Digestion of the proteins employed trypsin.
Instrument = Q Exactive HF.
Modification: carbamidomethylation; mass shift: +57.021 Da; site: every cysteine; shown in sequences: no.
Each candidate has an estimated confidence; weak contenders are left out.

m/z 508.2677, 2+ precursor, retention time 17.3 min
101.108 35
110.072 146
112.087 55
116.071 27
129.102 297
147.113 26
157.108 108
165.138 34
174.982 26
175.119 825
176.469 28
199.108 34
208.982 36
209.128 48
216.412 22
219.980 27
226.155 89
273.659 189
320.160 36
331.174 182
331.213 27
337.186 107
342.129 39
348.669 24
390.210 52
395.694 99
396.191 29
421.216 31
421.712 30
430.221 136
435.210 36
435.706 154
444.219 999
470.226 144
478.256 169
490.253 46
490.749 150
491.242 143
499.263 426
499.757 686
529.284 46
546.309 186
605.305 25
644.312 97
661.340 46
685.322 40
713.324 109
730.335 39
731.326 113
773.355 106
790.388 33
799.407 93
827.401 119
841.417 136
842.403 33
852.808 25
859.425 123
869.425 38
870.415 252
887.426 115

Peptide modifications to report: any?
No.

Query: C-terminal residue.
Arginine, symbol R.

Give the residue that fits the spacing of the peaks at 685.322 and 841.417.
A difference of 156.095 is observed; it matches arginine (R), residue mass 156.101.

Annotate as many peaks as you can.
175.119 (y(1) +R); 546.309 (y(4) +TNR); 273.659 (y(4)^2); 661.340 (y(5) +D); 331.174 (y(5)^2); 790.388 (y(6) +E); 395.694 (y(6)^2); 887.426 (y(7) +P); 444.219 (y(7)^2); 226.155 (b(2) +KP); 470.226 (b(4) +ED); 685.322 (b(6) +TN); 841.417 (b(7) +R); 421.216 (b(7)^2); 157.108 (y(1)-18); 529.284 (y(4)-17); 644.312 (y(5)-17); 773.355 (y(6)-17); 869.425 (y(7)-18); 870.415 (y(7)-17); 435.210 (y(7)-18^2); 435.706 (y(7)-17^2); 209.128 (b(2)-17); 337.186 (b(3)-18); 101.108 (a(1)); 499.263 (precursor-18^2); 499.757 (precursor-17^2); 342.129 (PED internal); 713.324 (PEDTNR internal); 112.087 (immonium R-17)

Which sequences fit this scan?
1. KPEDTNRR (0.99)

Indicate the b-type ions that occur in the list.
b2, b4, b6 and b7.

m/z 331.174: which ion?
Peak at m/z 331.174, assigned y(5)^2: the last 5 residues (DTNRR), charge 2+.